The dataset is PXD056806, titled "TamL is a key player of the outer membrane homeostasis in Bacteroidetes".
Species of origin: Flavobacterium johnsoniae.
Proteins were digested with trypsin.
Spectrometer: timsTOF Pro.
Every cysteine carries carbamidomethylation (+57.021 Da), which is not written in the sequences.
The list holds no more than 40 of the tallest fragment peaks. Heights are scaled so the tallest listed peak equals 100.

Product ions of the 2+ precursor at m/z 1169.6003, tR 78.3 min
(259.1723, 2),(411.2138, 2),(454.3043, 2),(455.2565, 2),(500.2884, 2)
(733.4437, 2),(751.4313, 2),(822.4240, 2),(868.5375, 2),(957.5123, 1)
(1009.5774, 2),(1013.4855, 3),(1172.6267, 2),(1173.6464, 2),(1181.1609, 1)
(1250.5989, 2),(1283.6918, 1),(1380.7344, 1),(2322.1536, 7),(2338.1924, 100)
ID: NILNWSLNDYLGLANHPEVR (0.60)
Peak annotations: 500.2884 y4, 822.4240 y7 +ANH, 455.2565 b4, 2338.1924 precursor